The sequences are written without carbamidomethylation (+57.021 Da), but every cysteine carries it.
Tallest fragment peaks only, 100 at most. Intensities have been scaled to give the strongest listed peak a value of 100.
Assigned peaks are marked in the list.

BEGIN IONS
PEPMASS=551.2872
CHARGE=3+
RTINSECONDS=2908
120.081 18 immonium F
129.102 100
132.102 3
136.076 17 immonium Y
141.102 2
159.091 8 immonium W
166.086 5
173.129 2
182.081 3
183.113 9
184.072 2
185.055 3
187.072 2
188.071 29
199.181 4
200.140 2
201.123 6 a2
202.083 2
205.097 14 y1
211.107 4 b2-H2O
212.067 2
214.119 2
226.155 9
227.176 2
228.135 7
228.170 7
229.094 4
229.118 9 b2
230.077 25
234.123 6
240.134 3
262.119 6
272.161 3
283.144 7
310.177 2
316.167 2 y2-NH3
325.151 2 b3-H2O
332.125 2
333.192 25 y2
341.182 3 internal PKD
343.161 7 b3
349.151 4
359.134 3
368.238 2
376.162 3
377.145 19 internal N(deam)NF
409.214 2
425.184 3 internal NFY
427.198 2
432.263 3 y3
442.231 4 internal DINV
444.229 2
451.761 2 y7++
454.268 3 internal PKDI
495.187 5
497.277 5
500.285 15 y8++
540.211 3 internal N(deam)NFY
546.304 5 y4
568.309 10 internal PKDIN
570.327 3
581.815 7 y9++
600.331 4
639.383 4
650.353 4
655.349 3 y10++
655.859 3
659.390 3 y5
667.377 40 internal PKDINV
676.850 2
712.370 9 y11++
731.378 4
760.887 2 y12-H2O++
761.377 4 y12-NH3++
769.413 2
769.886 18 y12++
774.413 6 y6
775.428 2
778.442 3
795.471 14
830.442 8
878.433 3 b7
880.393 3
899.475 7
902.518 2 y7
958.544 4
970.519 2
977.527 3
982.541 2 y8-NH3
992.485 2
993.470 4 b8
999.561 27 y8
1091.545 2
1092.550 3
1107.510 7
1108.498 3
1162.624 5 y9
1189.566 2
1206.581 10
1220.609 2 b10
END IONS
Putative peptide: LN(deam)NFYPKDINVKW
Est. probability: 0.75
Not ruled out: LNN(deam)FYPKDINVKW (prob. 0.25)

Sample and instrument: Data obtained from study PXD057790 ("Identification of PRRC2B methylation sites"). Sample from Homo sapiens. Recorded for this sample: strain: HEK 293T; extract: chymotrypsin digest. Proteolytic enzyme: chymotrypsin. MS2 spectra: HCD, acquired on Q Exactive.